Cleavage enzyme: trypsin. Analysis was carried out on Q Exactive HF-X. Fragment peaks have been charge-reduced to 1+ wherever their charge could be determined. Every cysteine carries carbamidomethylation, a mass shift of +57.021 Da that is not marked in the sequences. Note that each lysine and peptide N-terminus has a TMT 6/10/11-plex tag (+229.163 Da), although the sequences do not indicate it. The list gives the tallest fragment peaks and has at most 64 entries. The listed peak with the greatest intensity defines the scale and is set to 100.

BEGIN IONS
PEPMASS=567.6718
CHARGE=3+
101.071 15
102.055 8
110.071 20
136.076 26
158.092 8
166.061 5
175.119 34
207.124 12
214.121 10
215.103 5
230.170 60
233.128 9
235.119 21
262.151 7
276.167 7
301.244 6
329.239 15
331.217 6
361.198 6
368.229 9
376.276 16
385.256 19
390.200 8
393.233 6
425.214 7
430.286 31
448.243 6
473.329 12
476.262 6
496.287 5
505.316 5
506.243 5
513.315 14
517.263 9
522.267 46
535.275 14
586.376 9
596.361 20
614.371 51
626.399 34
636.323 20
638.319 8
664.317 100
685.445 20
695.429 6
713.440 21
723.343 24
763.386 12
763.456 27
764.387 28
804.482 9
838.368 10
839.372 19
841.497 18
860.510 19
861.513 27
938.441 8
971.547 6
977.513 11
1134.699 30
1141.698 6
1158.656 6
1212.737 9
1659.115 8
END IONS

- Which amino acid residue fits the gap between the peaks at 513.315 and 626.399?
  Peak-to-peak difference 113.084; matches leucine or isoleucine (L/I), residue mass 113.084.

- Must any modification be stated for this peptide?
  No, none to report.

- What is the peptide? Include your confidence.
  VTPSVQPHLQPIR - 0.99

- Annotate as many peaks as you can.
  175.119 [y1] | 385.256 [y3] | 513.315 [y4] | 626.399 [y5] | 763.456 [y6] | 860.510 [y7] | 329.239 [b1] | 430.286 [b2] | 614.371 [b4] | 713.440 [b5] | 841.497 [b6] | 158.092 [y1-NH3] | 368.229 [y3-NH3] | 496.287 [y4-NH3] | 971.547 [y8-NH3] | 596.361 [b4-H2O] | 695.429 [b5-H2O] | 301.244 [a1] | 586.376 [a4] | 685.445 [a5] | 476.262 [internal QPHL] | 101.071 [imm(Q)] | 110.071 [imm(H)] | 230.170 [intact tag]

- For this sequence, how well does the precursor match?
  The deviation from the calculated m/z of 567.6718 is 0.0 ppm.

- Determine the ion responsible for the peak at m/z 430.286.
  The peak at m/z 430.286 is assigned to b2, which represents the first 2 residues (VT), charge 1+.

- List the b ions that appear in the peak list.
  b1, b2, b4, b5 and b6.